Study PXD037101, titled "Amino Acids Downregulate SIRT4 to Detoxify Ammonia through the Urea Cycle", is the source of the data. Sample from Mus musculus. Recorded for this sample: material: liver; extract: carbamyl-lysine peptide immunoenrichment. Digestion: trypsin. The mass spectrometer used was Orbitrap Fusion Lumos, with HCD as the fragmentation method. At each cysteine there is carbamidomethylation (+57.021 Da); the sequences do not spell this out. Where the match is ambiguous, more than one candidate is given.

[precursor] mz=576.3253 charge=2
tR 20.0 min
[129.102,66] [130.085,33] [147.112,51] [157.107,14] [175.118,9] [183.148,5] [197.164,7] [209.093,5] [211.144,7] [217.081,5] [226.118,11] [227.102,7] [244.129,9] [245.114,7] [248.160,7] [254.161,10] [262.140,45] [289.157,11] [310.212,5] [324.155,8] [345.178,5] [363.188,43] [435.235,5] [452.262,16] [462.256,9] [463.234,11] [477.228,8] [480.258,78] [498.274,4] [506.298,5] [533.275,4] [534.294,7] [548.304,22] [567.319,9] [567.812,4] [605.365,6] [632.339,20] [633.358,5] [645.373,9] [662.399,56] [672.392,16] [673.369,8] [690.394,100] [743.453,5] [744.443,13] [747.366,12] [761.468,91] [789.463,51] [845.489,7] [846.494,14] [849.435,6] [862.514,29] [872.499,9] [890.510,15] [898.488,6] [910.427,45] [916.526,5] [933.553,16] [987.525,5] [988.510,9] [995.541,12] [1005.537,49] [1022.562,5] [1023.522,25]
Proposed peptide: RPPEPLVTDK - high
Organism: Mus musculus
Interpreted peaks: 129.102 = y1-H2O, 130.085 = y1-NH3, 147.112 = y1, 183.148 = int PL-CO, 209.093 = int PE-H2O, 211.144 = int PL, 217.081 = int TD, 227.102 = int PE, 244.129 = y2-H2O, 245.114 = y2-NH3, 254.161 = b2, 262.140 = y2, 289.157 = b5(2+), 310.212 = int PLV, 324.155 = int PPE, 345.178 = y3-H2O, 363.188 = y3, 452.262 = a4, 462.256 = y4, 463.234 = b4-NH3, 480.258 = b4, 498.274 = y9(2+), 534.294 = int PPEPL, 567.319 = precursor-H2O(2+), 567.812 = precursor-NH3(2+), 633.358 = int PPEPLV, 662.399 = a6, 672.392 = y6, 673.369 = b6-NH3, 690.394 = b6, 761.468 = a7, 789.463 = b7, 862.514 = a8, 872.499 = b8-H2O, 890.510 = b8, 898.488 = y8, 987.525 = b9-H2O, 988.510 = b9-NH3, 995.541 = y9, 1005.537 = b9